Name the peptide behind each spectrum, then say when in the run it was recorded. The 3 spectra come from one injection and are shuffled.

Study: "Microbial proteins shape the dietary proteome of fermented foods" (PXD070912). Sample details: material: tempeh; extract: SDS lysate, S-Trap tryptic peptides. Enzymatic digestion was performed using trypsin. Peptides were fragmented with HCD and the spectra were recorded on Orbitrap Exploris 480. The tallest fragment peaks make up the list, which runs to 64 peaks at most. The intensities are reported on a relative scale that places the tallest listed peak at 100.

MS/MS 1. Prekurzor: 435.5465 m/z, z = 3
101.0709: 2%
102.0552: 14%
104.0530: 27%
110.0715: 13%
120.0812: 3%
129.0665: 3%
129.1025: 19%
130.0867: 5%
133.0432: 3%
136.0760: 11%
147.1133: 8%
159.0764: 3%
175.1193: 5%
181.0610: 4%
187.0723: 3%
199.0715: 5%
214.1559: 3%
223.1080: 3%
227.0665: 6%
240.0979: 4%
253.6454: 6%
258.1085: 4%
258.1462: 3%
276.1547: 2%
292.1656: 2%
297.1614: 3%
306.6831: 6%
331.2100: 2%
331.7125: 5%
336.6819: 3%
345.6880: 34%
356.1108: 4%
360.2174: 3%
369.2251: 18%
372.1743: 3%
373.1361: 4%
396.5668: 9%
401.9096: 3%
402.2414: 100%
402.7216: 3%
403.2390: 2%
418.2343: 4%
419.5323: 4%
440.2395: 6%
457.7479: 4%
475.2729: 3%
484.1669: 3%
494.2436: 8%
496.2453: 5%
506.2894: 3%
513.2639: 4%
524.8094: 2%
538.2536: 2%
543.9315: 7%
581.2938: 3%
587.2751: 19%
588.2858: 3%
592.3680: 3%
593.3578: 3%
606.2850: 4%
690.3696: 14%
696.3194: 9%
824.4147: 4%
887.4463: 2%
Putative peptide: EDEQIPSHPPR (very high, 99%)
Fragment matches: 175.1193 -> y_1 | 369.2251 -> y_3 | 506.2894 -> y_4 | 253.6454 -> y_4(2+) | 297.1614 -> y_5(2+) | 690.3696 -> y_6 | 345.6880 -> y_6(2+) | 336.6819 -> y_6-18(2+) | 457.7479 -> y_8-17(2+) | 227.0665 -> b_2-18 | 356.1108 -> b_3-18 | 484.1669 -> b_4-18 | 102.0552 -> a_1 | 373.1361 -> internal DEQ | 101.0709 -> immonium Q | 110.0715 -> immonium H
Elution time: 38.2 minutes

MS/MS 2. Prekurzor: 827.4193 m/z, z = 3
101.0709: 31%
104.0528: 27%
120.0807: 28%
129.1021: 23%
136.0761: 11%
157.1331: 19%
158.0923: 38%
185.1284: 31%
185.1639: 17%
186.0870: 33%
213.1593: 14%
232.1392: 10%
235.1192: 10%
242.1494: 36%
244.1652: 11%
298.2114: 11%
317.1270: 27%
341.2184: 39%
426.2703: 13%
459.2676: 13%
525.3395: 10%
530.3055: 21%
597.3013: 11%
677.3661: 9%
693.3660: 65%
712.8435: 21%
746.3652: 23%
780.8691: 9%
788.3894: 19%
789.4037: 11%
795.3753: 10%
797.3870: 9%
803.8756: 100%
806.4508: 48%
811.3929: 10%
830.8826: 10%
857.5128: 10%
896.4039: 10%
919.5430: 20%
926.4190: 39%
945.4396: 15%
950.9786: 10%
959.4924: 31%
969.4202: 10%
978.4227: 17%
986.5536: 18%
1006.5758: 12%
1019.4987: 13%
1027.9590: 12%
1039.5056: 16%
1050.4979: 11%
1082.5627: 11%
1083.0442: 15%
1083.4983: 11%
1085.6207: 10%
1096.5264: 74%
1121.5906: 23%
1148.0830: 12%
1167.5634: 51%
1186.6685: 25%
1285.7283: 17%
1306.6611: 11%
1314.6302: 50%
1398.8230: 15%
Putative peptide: NAMFVPHYTLNAN(+0.98)SIIYALNGR (high, 90%) or NAMFVPHYTLN(+0.98)ANSIIYALNGR (very low, 5%)
The site of the modification is ambiguous.
Fragment matches for the first candidate: 232.1392 -> y_2 | 459.2676 -> y_4 | 530.3055 -> y_5 | 693.3660 -> y_6 | 806.4508 -> y_7 | 919.5430 -> y_8 | 1006.5758 -> y_9 | 1121.5906 -> y_10 | 1306.6611 -> y_12 | 959.4924 -> y_17(2+) | 1082.5627 -> y_19(2+) | 1148.0830 -> y_20(2+) | 789.4037 -> y_21(3+) | 186.0870 -> b_2 | 317.1270 -> b_3 | 950.9786 -> y_17-17(2+) | 158.0923 -> a_2 | 104.0528 -> immonium M | 120.0807 -> immonium F | 136.0761 -> immonium Y
Elution time: 95.9 minutes

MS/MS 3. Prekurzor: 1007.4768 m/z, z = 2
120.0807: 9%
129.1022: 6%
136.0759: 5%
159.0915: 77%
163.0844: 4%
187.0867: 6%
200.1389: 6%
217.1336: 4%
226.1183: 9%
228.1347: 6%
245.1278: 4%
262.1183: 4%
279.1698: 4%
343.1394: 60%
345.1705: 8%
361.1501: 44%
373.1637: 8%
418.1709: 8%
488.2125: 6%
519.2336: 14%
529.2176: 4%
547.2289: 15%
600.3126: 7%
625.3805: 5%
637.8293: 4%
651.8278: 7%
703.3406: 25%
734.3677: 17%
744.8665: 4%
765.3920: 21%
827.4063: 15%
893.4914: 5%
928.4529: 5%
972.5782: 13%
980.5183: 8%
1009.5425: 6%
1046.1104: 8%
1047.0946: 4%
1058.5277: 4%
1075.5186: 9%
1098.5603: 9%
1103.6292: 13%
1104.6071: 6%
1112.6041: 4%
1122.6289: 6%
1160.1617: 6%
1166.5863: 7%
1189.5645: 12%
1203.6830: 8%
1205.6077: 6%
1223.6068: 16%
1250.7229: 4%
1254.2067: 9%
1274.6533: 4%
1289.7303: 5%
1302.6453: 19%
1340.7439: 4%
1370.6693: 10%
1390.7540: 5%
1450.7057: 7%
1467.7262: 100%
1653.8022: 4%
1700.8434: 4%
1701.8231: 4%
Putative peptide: SSWWPFGGESKPQFNIF (very high, 99%)
Fragment matches: 279.1698 -> y_2 | 765.3920 -> y_6 | 893.4914 -> y_7 | 980.5183 -> y_8 | 1166.5863 -> y_10 | 1223.6068 -> y_11 | 1370.6693 -> y_12 | 1467.7262 -> y_13 | 734.3677 -> y_13(2+) | 1653.8022 -> y_14 | 827.4063 -> y_14(2+) | 361.1501 -> b_3 | 547.2289 -> b_4 | 1450.7057 -> y_13-17 | 343.1394 -> b_3-18 | 529.2176 -> b_4-18 | 519.2336 -> a_4 | 200.1389 -> internal NI-28 | 217.1336 -> internal PF-28 | 226.1183 -> internal PQ | 228.1347 -> internal NI | 245.1278 -> internal PF | 262.1183 -> internal FN | 345.1705 -> internal WW-28 | 373.1637 -> internal WW | 488.2125 -> internal PFGGE | 600.3126 -> internal PQFNI | 120.0807 -> immonium F | 159.0915 -> immonium W
Elution time: 116.0 minutes